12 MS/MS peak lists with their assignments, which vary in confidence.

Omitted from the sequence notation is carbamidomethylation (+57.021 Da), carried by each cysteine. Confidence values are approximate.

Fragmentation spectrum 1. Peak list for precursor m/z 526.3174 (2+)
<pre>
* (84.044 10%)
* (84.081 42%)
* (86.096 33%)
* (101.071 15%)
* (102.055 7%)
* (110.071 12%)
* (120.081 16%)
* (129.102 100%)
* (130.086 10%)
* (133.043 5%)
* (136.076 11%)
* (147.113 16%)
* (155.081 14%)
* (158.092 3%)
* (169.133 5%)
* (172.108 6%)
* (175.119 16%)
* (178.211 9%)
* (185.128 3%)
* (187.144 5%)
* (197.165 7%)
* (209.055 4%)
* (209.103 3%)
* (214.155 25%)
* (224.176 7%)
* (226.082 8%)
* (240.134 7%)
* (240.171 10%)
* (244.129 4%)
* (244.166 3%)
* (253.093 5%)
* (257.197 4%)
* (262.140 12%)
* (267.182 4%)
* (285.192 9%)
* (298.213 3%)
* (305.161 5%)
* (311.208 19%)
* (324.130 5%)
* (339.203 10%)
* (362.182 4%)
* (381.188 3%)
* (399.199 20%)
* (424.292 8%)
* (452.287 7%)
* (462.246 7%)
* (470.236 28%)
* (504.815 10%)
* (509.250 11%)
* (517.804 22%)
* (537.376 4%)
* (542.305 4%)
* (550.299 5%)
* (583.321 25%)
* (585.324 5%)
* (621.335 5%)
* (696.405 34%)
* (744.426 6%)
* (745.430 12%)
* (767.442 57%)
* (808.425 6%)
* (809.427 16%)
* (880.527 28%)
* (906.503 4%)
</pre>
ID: no reliable match

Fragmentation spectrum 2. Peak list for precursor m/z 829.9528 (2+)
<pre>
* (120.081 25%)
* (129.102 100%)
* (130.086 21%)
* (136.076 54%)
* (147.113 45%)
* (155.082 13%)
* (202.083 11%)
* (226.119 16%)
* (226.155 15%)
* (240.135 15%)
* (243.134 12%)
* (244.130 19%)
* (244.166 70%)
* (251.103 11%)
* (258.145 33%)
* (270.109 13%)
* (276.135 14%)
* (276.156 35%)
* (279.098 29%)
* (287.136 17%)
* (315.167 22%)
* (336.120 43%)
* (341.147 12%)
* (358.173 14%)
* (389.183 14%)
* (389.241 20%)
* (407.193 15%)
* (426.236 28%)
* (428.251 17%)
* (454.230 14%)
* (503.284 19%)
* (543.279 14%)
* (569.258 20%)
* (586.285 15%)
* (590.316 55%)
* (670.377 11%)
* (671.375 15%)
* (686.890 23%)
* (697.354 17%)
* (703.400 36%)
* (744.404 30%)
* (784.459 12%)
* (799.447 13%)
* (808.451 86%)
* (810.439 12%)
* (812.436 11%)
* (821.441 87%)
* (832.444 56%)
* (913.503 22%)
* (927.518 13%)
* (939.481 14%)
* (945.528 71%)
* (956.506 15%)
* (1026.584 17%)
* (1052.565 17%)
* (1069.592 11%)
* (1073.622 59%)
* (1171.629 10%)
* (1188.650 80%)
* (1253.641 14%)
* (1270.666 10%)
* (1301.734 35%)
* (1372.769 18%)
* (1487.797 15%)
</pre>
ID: unassigned

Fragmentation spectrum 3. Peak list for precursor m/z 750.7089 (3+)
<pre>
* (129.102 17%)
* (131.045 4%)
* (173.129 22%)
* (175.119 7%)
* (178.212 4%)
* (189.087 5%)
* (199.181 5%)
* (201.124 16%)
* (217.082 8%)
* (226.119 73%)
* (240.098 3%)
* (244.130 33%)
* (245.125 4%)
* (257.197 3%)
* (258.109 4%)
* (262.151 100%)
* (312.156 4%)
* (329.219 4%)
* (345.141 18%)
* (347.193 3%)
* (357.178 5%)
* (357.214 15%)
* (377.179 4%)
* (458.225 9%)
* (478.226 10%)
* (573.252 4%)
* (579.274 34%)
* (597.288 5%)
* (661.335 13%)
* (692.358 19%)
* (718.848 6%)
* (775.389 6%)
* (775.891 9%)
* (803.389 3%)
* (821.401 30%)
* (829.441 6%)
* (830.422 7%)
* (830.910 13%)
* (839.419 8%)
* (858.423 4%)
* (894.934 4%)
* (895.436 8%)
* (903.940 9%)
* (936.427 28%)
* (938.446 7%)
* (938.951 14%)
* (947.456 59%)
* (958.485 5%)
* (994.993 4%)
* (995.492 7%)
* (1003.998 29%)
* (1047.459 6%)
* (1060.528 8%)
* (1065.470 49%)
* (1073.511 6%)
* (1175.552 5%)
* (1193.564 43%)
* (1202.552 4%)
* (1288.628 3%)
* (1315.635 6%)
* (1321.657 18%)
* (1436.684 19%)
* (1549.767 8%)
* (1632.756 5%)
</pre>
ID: (ac)-SIISEQLDKKEDEITTDSR isolated at M+1
Certainty: 99%
PTMs: acetylation on the N-terminus
Theoretical neutral mass: 2248.1071 Da
Assigned peaks:
- y1, 175.119
- y2, 262.151
- y3, 377.179
- y4, 478.226
- y5, 579.274
- y6, 692.358
- y7, 821.401
- y8, 936.427
- y9, 1065.470
- y10, 1193.564
- y10^2+, 597.288
- y11, 1321.657
- y11^2+, 661.335
- y12, 1436.684
- y12^2+, 718.848
- y13, 1549.767
- y13^2+, 775.389
- y14^2+, 839.419
- y15^2+, 903.940
- y16^2+, 947.456
- y17^2+, 1003.998
- y2-NH3, 245.125
- y7-H2O, 803.389
- y9-H2O, 1047.459
- y10-H2O, 1175.552
- y14-H2O^2+, 830.422
- y14-NH3^2+, 830.910
- y15-H2O^2+, 894.934
- y16-H2O^2+, 938.446
- y16-NH3^2+, 938.951
- y17-H2O^2+, 994.993
- y17-NH3^2+, 995.492
- IS-CO internal, 173.129
- SE-CO internal, 189.087
- IS internal, 201.124
- SE internal, 217.082
- EQ-H2O internal, 240.098
- DK internal, 244.130
- KK internal, 257.197
- EQ internal, 258.109
- SEQ internal, 345.141
- QLD internal, 357.178
- LDK internal, 357.214
- ISEQ internal, 458.225
- y13^2+ iso1, 775.891
- y15-H2O^2+ iso1, 895.436

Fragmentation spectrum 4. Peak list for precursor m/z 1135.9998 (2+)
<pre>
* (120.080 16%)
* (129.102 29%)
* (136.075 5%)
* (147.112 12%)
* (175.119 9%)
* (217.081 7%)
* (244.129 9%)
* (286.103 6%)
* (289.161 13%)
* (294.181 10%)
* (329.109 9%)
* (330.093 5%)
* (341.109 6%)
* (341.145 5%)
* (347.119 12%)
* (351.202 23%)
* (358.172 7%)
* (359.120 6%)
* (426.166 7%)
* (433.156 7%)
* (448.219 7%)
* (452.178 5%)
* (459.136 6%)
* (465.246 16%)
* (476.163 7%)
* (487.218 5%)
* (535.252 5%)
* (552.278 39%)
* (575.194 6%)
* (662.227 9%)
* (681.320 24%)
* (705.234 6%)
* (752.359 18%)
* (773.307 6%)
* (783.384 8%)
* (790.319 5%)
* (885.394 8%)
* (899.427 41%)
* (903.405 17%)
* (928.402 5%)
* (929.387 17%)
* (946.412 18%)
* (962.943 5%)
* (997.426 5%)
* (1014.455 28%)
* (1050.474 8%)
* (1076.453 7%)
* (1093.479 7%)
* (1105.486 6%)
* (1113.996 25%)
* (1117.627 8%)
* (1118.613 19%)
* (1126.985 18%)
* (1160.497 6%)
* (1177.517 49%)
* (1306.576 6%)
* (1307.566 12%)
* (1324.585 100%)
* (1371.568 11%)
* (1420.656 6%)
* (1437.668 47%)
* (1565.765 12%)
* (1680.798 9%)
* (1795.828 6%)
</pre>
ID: (ac)-SSEEN(deam)DKIFYDFAESNGFK isolated at M+1
Certainty: 99%
PTMs: acetylation on the N-terminus and deamidation on N5
Theoretical neutral mass: 2268.9699 Da
Assigned peaks:
- y1, 147.112
- y2, 294.181
- y3, 351.202
- y4, 465.246
- y5, 552.278
- y6, 681.320
- y7, 752.359
- y8, 899.427
- y9, 1014.455
- y10, 1177.517
- y11, 1324.585
- y12, 1437.668
- y13, 1565.765
- y13^2+, 783.384
- y14, 1680.798
- y15, 1795.828
- y16^2+, 962.943
- b2, 217.081
- b8, 946.412
- b9, 1093.479
- b11, 1371.568
- y1-H2O, 129.102
- y4-NH3, 448.219
- y5-NH3, 535.252
- y9-NH3, 997.426
- y10-NH3, 1160.497
- y11-H2O, 1306.576
- y11-NH3, 1307.566
- y12-NH3, 1420.656
- b8-H2O, 928.402
- b9-NH3, 1076.453
- prec-NH3^2+, 1126.985
- DK internal, 244.129
- FYD internal, 426.166
- immonium F, 120.080
- immonium Y, 136.075

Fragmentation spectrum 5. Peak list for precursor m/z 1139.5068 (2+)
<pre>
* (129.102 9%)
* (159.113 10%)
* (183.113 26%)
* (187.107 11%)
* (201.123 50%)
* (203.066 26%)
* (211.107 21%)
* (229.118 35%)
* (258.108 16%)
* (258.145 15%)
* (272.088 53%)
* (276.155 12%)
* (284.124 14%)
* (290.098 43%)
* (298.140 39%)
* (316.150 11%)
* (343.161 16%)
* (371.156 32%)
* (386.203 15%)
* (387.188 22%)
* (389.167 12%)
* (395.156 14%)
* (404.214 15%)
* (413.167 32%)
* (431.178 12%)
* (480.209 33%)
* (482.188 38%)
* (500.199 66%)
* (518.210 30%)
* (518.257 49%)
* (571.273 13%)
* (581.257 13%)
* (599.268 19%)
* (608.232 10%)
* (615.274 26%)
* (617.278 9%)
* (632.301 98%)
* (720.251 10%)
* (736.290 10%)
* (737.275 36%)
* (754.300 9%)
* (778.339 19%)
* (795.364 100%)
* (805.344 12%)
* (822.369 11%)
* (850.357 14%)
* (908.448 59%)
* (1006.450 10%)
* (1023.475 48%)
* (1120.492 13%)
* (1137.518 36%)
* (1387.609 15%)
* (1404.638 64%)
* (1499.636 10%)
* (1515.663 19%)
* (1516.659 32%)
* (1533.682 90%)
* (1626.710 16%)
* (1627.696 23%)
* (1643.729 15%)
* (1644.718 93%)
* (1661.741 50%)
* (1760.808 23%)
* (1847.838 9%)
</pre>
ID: (pyro)-EVSDSVQEDGLNDLYNNQEK
Certainty: 99%
PTMs: cyclisation to pyroglutamate on the N-terminus
Theoretical neutral mass: 2277.0033 Da
Assigned peaks:
- y2, 276.155
- y3, 404.214
- y4, 518.257
- y5, 632.301
- y6, 795.364
- y7, 908.448
- y8, 1023.475
- y9, 1137.518
- b2, 211.107
- b3, 298.140
- b4, 413.167
- b5, 500.199
- b6, 599.268
- y1-H2O, 129.102
- y2-H2O, 258.145
- y3-H2O, 386.203
- y3-NH3, 387.188
- y5-NH3, 615.274
- y6-NH3, 778.339
- y8-NH3, 1006.450
- y9-NH3, 1120.492
- y12-H2O, 1404.638
- y13-H2O, 1533.682
- y14-H2O, 1661.741
- y16-H2O, 1847.838
- b4-H2O, 395.156
- b5-H2O, 482.188
- b6-H2O, 581.257
- a2, 183.113
- a6, 571.273
- VS-CO internal, 159.113
- VS internal, 187.107
- DL-CO internal, 201.123
- SD internal, 203.066
- DL internal, 229.118
- QE internal, 258.108
- SDS-H2O internal, 272.088
- SDS internal, 290.098
- LND internal, 343.161
- VSDS internal, 389.167

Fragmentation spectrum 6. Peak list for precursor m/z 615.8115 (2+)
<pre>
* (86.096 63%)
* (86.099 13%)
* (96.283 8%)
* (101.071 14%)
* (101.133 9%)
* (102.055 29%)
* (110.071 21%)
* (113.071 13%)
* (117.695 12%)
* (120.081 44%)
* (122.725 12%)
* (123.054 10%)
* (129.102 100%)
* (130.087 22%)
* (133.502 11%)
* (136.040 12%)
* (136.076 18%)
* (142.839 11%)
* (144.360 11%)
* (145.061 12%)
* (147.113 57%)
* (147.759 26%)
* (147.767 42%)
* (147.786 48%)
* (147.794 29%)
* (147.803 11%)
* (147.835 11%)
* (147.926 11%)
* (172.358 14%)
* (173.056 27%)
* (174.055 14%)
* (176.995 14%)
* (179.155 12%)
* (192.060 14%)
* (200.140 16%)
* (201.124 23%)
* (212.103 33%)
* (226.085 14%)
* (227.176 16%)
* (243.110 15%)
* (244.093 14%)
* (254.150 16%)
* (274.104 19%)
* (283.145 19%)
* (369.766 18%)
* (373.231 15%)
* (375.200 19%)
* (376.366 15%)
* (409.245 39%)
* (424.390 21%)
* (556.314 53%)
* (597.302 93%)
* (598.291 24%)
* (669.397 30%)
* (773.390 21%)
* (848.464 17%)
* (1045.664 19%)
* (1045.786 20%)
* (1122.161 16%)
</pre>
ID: (ac)-EQNFIFYVK isolated at M+1
Certainty: 70%
Also possible: (ac)-EQN(deam)FIFYVK 15%; (ac)-EQ(deam)NFIFYVK 10%
Assigned peaks, taking the likeliest candidate:
- y1, 147.113
- y3, 409.245
- y4, 556.314
- y5, 669.397
- y1-H2O, 129.102
- y1-NH3, 130.087
- NFI internal, 375.200
- immonium L/I, 86.096
- immonium Q, 101.071
- immonium E, 102.055
- immonium F, 120.081
- immonium Y, 136.076

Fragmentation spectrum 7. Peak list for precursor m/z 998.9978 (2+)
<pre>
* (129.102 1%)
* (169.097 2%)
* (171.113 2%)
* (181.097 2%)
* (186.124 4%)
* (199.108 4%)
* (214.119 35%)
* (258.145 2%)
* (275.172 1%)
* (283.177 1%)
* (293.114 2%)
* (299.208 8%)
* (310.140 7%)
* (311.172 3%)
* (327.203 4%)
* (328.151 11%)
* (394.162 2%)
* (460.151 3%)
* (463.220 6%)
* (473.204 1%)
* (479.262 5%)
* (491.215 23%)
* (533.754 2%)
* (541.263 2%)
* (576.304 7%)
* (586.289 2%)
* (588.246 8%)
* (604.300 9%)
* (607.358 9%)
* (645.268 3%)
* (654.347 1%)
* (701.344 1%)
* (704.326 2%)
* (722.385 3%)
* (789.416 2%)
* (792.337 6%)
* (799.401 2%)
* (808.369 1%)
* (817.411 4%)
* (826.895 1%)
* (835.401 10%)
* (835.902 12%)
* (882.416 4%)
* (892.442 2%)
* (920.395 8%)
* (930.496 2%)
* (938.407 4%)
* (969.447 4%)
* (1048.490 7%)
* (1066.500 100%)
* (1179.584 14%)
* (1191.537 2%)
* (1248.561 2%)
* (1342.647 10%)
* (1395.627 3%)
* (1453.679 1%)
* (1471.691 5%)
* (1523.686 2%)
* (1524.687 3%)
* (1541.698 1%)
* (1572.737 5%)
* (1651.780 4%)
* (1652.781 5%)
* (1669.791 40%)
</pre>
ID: GGVIPTEYIPSCDKGFQK isolated at M+1
Certainty: 99%
PTMs: only the fixed ones
Theoretical neutral mass: 1994.9772 Da
Assigned peaks:
- y2, 275.172
- y4, 479.262
- y5, 607.358
- y6, 722.385
- y7, 882.416
- y8, 969.447
- y9, 1066.500
- y9^2+, 533.754
- y10, 1179.584
- y11, 1342.647
- y12, 1471.691
- y13, 1572.737
- y14, 1669.791
- y14^2+, 835.401
- b3, 214.119
- b4, 327.203
- b7, 654.347
- b8, 817.411
- b9, 930.496
- y1-H2O, 129.102
- y2-NH3, 258.145
- y9-H2O, 1048.490
- y12-H2O, 1453.679
- y14-H2O, 1651.780
- b8-H2O, 799.401
- a3, 186.124
- a4, 299.208
- a8, 789.416
- PT-CO internal, 171.113
- PT-H2O internal, 181.097
- PT internal, 199.108
- EY internal, 293.114
- PTE-H2O internal, 310.140
- PTE internal, 328.151
- TEY internal, 394.162
- PSCD internal, 460.151
- PTEY internal, 491.215
- PSCDK internal, 588.246
- PTEYI internal, 604.300
- PSCDKG internal, 645.268
- PTEYIP internal, 701.344
- y14^2+ iso1, 835.902
- y14-H2O iso1, 1652.781

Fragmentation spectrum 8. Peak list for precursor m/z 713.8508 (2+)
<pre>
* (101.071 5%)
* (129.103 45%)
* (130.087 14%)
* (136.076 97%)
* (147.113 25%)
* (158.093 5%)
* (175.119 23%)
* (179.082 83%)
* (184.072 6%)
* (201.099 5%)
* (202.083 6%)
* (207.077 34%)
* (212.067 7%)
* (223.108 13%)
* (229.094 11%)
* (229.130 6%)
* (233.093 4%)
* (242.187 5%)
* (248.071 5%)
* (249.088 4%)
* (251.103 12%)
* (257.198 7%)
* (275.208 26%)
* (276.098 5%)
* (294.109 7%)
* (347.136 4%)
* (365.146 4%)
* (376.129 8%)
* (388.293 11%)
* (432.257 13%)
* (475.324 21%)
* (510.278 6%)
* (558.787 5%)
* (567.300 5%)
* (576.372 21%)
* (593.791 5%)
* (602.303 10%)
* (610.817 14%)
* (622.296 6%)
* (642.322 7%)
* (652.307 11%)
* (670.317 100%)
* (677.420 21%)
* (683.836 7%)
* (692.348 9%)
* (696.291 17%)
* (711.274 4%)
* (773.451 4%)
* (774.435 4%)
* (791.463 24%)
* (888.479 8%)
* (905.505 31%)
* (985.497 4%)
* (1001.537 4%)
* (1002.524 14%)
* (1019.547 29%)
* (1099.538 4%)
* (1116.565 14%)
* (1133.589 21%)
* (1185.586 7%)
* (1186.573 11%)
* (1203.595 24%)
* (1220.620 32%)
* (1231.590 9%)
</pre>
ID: (ac)-YSNNNNTTSLKK isolated at M+1
Certainty: 99%
PTMs: acetylation on the N-terminus
Theoretical neutral mass: 1424.6896 Da
Assigned peaks:
- y1, 147.113
- y2, 275.208
- y3, 388.293
- y4, 475.324
- y5, 576.372
- y6, 677.420
- y7, 791.463
- y8, 905.505
- y9, 1019.547
- y9^2+, 510.278
- y10, 1133.589
- y10^2+, 567.300
- y11, 1220.620
- y11^2+, 610.817
- y1-H2O, 129.103
- y1-NH3, 130.087
- y2-H2O, 257.198
- y7-H2O, 773.451
- y7-NH3, 774.435
- y8-NH3, 888.479
- y9-H2O, 1001.537
- y9-NH3, 1002.524
- y10-NH3, 1116.565
- y10-NH3^2+, 558.787
- y11-NH3, 1203.595
- y11-NH3^2+, 602.303
- SN-H2O internal, 184.072
- NN-CO internal, 201.099
- SN internal, 202.083
- NN internal, 229.094
- LK internal, 242.187
- immonium Y, 136.076

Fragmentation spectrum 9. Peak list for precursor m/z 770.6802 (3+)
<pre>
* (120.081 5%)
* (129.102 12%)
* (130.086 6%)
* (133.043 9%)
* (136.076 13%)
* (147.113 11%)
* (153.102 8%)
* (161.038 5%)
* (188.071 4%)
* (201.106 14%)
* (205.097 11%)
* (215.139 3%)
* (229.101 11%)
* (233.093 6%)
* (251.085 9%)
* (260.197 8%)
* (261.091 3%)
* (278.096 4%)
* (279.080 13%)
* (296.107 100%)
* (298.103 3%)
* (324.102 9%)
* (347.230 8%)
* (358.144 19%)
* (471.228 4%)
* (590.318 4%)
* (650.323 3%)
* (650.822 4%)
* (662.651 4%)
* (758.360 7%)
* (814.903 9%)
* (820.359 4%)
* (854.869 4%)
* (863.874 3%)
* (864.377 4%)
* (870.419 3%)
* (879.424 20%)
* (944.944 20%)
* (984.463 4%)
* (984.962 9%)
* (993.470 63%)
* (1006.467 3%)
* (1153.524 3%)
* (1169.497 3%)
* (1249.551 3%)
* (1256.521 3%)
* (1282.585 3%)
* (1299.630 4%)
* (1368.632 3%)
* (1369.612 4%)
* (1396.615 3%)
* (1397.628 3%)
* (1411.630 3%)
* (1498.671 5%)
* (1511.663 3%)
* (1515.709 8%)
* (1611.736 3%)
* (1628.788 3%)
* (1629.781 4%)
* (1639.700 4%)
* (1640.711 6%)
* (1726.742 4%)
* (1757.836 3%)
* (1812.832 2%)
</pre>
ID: CYPMEISEYRENFNESLK isolated at M+1
Certainty: 99%
PTMs: only the fixed ones
Theoretical neutral mass: 2308.0140 Da
Assigned peaks:
- y1, 147.113
- y2, 260.197
- y3, 347.230
- y5, 590.318
- y10, 1299.630
- y10^2+, 650.323
- y12, 1515.709
- y12^2+, 758.360
- y13, 1628.788
- y13^2+, 814.903
- y14, 1757.836
- y14^2+, 879.424
- y15^2+, 944.944
- y16^2+, 993.470
- y16^3+, 662.651
- b2, 324.102
- y1-H2O, 129.102
- y1-NH3, 130.086
- y12-NH3, 1498.671
- y14-H2O^2+, 870.419
- y16-H2O^2+, 984.463
- y16-NH3^2+, 984.962
- a1, 133.043
- a2, 296.107
- PM-CO internal, 201.106
- PM internal, 229.101
- ME-CO internal, 233.093
- ME internal, 261.091
- PME internal, 358.144
- PMEI internal, 471.228
- immonium F, 120.081
- immonium Y, 136.076
- y10^2+ iso1, 650.822
- y13 iso1, 1629.781

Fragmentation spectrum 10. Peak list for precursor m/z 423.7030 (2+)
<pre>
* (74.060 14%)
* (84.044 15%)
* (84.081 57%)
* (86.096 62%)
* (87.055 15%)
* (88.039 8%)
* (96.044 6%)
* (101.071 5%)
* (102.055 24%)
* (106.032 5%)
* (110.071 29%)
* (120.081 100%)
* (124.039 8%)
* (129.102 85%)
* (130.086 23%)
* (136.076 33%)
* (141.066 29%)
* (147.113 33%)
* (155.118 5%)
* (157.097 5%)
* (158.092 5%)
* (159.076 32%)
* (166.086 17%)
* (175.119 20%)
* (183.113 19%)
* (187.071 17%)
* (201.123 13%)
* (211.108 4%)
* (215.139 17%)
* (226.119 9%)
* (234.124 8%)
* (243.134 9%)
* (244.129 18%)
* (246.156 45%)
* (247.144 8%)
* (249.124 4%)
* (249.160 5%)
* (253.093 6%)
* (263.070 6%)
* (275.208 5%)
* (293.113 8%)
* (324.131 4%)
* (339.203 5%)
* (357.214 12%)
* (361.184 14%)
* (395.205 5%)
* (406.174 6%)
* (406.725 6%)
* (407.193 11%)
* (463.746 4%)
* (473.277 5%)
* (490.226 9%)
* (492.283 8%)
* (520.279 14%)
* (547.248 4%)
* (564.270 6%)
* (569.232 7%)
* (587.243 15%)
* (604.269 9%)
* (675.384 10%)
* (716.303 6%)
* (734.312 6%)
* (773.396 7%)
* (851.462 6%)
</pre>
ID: unknown

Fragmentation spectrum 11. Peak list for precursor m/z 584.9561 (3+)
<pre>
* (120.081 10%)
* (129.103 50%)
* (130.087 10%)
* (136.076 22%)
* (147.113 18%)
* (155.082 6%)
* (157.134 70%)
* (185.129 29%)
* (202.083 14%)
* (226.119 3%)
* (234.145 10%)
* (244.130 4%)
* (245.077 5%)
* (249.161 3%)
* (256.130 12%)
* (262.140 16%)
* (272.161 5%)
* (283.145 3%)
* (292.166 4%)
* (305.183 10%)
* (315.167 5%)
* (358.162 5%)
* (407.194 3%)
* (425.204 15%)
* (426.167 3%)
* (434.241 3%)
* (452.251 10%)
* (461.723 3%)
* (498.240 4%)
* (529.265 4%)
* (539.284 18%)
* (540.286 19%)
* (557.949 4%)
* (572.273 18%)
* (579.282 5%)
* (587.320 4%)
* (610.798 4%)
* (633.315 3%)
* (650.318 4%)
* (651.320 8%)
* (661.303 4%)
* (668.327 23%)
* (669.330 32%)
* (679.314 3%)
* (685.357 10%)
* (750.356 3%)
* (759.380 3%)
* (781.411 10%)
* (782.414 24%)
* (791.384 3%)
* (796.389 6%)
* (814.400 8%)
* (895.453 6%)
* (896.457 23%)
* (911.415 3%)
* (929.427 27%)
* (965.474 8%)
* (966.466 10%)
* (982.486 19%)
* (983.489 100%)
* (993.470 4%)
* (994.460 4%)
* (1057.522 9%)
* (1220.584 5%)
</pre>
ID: not identified

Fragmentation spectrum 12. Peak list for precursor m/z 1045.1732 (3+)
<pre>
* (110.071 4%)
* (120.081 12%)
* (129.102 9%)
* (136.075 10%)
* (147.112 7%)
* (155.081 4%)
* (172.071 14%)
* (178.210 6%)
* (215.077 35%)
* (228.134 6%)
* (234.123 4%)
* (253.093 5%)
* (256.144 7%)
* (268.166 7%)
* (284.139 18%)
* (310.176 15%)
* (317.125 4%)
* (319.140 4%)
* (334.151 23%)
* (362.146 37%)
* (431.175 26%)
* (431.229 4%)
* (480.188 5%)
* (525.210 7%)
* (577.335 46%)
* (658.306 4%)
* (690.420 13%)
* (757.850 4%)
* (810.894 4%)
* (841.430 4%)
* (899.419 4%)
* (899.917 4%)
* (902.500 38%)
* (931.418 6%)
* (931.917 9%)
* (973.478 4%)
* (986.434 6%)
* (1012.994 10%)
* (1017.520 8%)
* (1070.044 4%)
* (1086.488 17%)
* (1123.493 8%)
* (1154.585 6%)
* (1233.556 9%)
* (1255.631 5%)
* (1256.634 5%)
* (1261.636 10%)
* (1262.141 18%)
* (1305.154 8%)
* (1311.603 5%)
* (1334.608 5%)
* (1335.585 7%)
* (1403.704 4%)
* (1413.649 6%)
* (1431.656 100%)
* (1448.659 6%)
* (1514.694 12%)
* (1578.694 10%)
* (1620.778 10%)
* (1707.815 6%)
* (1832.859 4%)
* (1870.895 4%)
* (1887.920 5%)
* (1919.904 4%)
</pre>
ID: no reliable match

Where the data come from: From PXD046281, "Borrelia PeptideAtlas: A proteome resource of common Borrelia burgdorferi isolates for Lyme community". Sample species: Borreliella burgdorferi. Cultured spirochetes; membrane proteins enriched by surface biotinylation, total proteome fractionated by high pH reversed-phase chromatography; tryptic digests analysed by LC-MS/MS (Q Exactive and other instruments).